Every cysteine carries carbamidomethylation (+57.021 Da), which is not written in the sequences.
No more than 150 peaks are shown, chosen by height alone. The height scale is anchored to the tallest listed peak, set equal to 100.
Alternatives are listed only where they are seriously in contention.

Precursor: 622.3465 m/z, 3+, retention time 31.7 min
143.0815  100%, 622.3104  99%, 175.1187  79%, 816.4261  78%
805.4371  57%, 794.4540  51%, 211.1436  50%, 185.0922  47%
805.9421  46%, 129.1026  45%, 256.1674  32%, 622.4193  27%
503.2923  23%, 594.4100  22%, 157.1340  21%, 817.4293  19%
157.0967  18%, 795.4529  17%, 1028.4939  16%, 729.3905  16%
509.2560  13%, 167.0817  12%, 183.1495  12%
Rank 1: AALPSLKRPDSPESLQR
Est. probability: 90%
Explained intensity: 67%; Precursor neutral mass: 1864.018 Da
Fragment ions:
b2 143.08
internal PS-CO 157.10
internal PS-H2O 167.08
y1 175.12
internal LP-CO 183.15
internal PS 185.09
internal LP 211.14
b3 256.17
y4 503.29
y6 729.39
y14(2+) 805.44
y14(2+) 13C 805.94
y7 816.43
y7 13C 817.43
y9 1028.49

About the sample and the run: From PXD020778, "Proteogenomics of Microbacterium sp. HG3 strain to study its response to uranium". The sample was prepared from Microbacterium sp. Recorded for this sample: strain: HG3. The digest was prepared with trypsin. Instrument = Q Exactive HF.